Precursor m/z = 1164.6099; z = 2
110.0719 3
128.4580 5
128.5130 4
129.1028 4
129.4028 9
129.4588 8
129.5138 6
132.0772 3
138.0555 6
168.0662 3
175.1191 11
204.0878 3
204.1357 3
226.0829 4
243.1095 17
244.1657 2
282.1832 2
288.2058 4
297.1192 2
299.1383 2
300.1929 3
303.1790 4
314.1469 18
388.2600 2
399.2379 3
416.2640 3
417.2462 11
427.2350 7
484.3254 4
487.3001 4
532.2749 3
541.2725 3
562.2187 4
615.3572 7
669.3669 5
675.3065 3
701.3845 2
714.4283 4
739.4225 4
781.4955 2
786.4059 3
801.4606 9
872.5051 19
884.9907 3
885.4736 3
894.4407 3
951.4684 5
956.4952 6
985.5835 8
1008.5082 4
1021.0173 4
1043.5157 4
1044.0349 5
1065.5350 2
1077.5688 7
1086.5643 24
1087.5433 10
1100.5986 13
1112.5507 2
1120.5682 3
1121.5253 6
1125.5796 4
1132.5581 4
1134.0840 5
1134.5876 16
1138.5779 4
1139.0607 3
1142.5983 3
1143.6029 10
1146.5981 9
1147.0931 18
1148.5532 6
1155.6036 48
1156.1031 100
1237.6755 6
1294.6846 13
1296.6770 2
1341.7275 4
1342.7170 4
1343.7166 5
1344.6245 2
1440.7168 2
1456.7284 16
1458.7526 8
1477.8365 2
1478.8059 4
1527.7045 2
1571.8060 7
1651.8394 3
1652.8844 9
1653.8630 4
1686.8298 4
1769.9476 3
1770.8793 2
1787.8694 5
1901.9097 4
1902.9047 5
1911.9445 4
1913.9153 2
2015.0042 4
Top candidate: LRAQAEAQQPTFDALRDELR
Match probability: 90%
Runners-up: none
Molecular formula: C99H162N32O33 | Calculated monoisotopic mass: 2327.1982 Da | Error: +3.0 ppm | Matched intensity: 40% | Backbone bonds with an ion: 8 of 19 | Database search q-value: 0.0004 | Residues the ladder does not order: L1-E6, A7-T11, F12-D13, L15-R16
Peak labels: 175.1191 -> y1 | 288.2058 -> y2 | 399.2379 -> y3-H2O | 417.2462 -> y3 | 532.2749 -> y4 | 669.3669 -> b6 | 786.4059 -> y13-NH3++ | 801.4606 -> y6 | 872.5051 -> y7 | 956.4952 -> b17++ | 1021.0173 -> b18++ | 1077.5688 -> b19++ | 1134.5876 -> y9 | 1155.6036 -> prec-H2O++ | 1156.1031 -> prec-NH3++ | 1456.7284 -> b13 | 1571.8060 -> y13-NH3 | 1770.8793 -> y15-H2O | 1911.9445 -> b17

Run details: Organism(s): Homo sapiens. Sample details: material: integrin adhesion complexes from keratinocytes; time: 72 h culture; extract: DTBP-crosslinked integrin adhesion complex isolation, in-gel trypsin digestion. Cleaved with trypsin. Data were collected on Q Exactive HF.